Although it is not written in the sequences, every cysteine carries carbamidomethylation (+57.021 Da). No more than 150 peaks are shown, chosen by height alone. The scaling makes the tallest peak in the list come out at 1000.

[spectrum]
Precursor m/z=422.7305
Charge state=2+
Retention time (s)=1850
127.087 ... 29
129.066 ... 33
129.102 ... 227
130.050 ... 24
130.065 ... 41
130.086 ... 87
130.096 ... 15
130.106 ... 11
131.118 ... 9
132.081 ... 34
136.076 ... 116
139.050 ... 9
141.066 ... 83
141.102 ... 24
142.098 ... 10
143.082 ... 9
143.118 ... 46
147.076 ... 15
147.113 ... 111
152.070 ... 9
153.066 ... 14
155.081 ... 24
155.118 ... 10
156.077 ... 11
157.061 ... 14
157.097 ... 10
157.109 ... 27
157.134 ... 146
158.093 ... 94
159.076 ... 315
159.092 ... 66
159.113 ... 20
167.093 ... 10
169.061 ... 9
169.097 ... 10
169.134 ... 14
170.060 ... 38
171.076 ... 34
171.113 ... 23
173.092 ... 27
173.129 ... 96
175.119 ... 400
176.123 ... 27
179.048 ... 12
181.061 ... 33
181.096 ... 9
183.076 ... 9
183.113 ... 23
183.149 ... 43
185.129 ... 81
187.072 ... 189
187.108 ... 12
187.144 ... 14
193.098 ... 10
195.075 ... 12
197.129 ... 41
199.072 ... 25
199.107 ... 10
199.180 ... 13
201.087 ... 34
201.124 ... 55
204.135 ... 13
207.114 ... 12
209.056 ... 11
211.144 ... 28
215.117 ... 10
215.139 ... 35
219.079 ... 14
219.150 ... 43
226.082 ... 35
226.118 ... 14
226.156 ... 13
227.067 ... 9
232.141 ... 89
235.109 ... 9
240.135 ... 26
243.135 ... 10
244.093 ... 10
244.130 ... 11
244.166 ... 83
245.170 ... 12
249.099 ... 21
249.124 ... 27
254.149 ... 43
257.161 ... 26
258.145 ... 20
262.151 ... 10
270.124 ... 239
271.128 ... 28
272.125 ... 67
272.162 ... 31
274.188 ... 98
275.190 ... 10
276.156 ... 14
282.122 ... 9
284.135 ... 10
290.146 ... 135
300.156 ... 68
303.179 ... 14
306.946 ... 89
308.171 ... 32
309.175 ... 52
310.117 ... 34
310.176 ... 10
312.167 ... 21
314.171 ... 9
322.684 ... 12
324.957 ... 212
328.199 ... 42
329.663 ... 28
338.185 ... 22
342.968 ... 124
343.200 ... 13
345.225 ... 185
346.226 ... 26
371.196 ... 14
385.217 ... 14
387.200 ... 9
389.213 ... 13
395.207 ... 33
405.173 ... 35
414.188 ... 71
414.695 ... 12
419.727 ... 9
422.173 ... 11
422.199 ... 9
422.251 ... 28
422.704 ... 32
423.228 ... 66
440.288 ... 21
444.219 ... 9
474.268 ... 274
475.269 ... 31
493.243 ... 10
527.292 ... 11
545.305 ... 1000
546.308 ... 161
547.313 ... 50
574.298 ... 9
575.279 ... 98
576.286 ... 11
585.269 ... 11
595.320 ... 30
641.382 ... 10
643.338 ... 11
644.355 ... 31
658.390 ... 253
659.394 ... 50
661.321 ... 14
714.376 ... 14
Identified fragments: 143.118: AV-28 internal; 157.109: y1-18; 157.134: AI-28 internal; 158.093: y1-17; 159.076: a2; 169.061: b2-18; 171.113: AV internal; 173.092: AQ[Deamidated]-28 internal; 175.119: y1; 176.123: y1 iso1; 185.129: AI internal; 187.072: b2; 201.087: AQ[Deamidated] internal; 257.161: y2-17; 272.125: AQ[Deamidated]A internal; 272.162: a3; 274.188: y2; 275.190: y2 iso1; 300.156: b3; 314.171: IAQ[Deamidated] internal; 328.199: y3-17; 343.200: a4; 345.225: y3; 346.226: y3 iso1; 371.196: b4; 474.268: y4; 475.269: y4 iso1; 545.305: y5; 546.308: y5 iso1; 547.313: y5 iso2; 658.390: y6; 659.394: y6 iso1
Rank 1: DAIAQ[Deamidated]AVR
Reliability: very strong
Runners-up: nothing close
Modifications: deamidation on Q5; Error: +1.7 ppm; Taxon: Homo sapiens; Measured neutral mass: 843.446 Da

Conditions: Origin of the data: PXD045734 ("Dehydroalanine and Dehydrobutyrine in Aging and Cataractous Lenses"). Material from Homo sapiens was analysed. Sample details: material: lens fiber cells; extract: urea-insoluble fraction; lens region: outer nucleus. The digestion used trypsin. The measurements used Q Exactive as the mass spectrometer and HCD for fragmentation.